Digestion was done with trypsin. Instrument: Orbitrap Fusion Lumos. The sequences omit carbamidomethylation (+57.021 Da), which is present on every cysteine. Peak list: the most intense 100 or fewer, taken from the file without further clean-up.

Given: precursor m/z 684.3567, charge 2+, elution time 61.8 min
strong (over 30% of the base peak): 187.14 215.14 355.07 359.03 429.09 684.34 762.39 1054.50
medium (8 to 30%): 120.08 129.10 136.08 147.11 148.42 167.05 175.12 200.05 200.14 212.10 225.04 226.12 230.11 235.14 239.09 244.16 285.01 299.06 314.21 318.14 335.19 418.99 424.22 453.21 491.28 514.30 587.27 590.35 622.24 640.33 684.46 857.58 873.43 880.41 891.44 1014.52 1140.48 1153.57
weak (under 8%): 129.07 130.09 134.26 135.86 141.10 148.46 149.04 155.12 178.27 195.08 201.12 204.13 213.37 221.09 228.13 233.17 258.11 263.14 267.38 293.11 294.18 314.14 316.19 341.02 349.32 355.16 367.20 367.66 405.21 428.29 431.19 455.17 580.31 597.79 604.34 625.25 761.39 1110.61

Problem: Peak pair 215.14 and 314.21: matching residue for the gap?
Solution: It works out to 99.07, which fits valine (V) (residue mass 99.07).

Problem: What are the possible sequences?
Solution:
* TLVYEGDVGVTSK 0.99

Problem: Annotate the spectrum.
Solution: b2 (215.14), a2 (187.14), y10 (1054.50), y8 (762.39), y11 (1153.57), y9 (891.44), y1-H2O (129.10), y1 (147.11), imm(Y) (136.08), y9-H2O (873.43), y5 (491.28), y6 (590.35), y3 (335.19), b3 (314.21), y1-NH3 (130.09)

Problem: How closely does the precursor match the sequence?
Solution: theoretical_mz=684.3563; error=+0.6 ppm.